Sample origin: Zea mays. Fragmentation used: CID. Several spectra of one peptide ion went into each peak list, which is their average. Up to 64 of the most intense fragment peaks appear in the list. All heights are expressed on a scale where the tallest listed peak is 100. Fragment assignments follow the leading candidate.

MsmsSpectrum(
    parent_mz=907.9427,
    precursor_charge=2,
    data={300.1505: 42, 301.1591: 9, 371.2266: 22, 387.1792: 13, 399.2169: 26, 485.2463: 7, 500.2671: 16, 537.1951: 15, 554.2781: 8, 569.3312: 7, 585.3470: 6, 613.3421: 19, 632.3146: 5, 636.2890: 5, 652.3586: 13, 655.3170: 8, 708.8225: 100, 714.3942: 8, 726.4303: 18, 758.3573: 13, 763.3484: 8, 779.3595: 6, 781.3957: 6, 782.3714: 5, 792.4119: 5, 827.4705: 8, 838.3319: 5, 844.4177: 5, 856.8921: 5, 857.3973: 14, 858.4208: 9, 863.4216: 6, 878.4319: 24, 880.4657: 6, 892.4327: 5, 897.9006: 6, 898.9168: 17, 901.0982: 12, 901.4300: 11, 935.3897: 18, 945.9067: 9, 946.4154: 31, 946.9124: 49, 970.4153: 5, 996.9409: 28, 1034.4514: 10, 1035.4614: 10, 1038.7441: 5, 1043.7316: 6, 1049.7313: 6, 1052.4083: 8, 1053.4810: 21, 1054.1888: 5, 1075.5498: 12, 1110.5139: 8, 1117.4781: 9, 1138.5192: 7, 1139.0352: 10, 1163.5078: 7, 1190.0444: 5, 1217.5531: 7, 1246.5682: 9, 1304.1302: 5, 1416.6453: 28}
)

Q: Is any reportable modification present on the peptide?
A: No modification to report.

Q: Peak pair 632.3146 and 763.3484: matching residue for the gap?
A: Spacing 131.0338 -> methionine (M), residue mass 131.0405.

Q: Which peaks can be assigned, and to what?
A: 485.2463 = y3 +YFR, 632.3146 = y4 +F, 763.3484 = y5 +M, 935.3897 = y7 +GD, 1034.4514 = y8 +V, 1163.5078 = y9 +E, 1416.6453 = y12 +PGV, 708.8225 = y12++, 758.3573 = y13++ +V, 300.1505 = b3 +IGE, 399.2169 = b4 +V, 652.3586 = b7 +PGV, 781.3957 = b8 +E, 880.4657 = b9 +V, 371.2266 = a4, 898.9168 = prec-H2O++, 301.1591 = b3 M+1, 1035.4614 = y8 M+1

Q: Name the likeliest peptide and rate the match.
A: IGEVPGVEVGDMFYFR
Confidence: 99%

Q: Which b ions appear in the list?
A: b3, b4, b7, b8 and b9.

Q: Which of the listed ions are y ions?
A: y3, y4, y5, y7, y8, y9, y12 and y13.